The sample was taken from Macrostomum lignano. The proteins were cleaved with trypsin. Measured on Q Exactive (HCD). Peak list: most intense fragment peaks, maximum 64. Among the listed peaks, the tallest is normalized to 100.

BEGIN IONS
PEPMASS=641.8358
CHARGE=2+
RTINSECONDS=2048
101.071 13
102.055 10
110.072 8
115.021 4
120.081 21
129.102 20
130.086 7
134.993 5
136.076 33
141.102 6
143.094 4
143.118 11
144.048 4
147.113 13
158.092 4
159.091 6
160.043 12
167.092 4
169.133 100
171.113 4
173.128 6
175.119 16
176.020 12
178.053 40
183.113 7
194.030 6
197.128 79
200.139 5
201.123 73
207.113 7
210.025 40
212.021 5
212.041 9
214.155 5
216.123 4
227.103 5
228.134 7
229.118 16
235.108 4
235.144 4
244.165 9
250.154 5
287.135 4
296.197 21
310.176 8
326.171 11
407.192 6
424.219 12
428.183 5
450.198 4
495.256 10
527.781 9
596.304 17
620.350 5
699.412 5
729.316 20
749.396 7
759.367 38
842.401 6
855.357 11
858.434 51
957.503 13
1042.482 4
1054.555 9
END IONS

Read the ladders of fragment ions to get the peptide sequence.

The precursor appears at m/z 641.8358 with charge 2+; its neutral mass is 1281.657 Da.

We read the y series from the C-terminus, starting from water plus a proton (19.018):
y1 147.113: +128.095 = K
y2 310.176: +163.063 = Y
y3 424.219: +114.043 = N
y4 495.256: +71.037 = A
y5 596.304: +101.048 = T
y6 759.367: +163.063 = Y
y7 858.434: +99.067 = V
y8 957.503: +99.069 = V
y9 1054.555: +97.052 = P
MH+ exceeds the last y ion by 228.11, corresponding to perhaps D + L/I, or E + V, or M + P (order unknown)

The b-ion series, read from the N-terminus, with a start of 1.007 (one proton):
b2 229.118: +228.111 = perhaps D + L/I, or E + V, or M + P (order unknown)
b3 326.171: +97.053 = P

These steps get as far as (228.111 Da)PVVYTANYK, leaving the gaps open.

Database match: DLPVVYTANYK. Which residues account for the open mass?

Gap 228.111 -> DL (228.111)
Total: 1281.661 Da calculated, 1281.657 Da from the precursor.

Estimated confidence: 99%
Interpreted peaks: 129.102 (y1-H2O), 130.086 (y1-NH3), 136.076 (imm. Y), 147.113 (y1), 201.123 (a2), 229.118 (b2), 287.135 (int TAN), 296.197 (int PVV), 310.176 (y2), 326.171 (b3), 407.192 (y3-NH3), 424.219 (y3), 450.198 (int YTAN), 495.256 (y4), 527.781 (y9++), 596.304 (y5), 759.367 (y6), 858.434 (y7), 957.503 (y8), 1054.555 (y9)